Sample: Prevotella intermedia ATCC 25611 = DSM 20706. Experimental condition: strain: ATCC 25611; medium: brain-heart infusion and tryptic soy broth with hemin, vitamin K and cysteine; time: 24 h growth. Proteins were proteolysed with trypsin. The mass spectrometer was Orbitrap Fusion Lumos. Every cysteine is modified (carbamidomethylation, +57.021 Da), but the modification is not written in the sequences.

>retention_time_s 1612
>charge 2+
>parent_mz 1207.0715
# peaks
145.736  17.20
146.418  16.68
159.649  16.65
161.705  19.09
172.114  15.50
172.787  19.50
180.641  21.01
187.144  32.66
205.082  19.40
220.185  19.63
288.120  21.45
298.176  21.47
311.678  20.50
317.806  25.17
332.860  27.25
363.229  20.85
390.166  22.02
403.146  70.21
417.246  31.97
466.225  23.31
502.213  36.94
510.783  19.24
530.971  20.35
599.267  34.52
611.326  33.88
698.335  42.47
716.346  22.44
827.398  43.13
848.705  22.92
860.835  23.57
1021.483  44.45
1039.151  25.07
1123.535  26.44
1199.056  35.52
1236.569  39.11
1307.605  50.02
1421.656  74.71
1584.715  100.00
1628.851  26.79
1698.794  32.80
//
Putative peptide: TITGEDVIYNANTGHSEGHGNVK [probable, 90%]
Modified residues: none
Mass error: -0.9 ppm
Matched intensity: 54%
Backbone bonds with an ion: 9 of 22
Neutral mass: 2412.128 Da
Fragment matches: 1584.715 y15+, 1421.656 y14+, 403.146 int. TGED, 1307.605 y13+, 1021.483 y10+, 827.398 y8+, 698.335 b7-H2O+, 1236.569 y12+, 599.267 b6-H2O+, 611.326 y6+, 187.144 a2+, 417.246 y4+, 716.346 b7+, 298.176 b3-H2O+, 288.120 int. TGE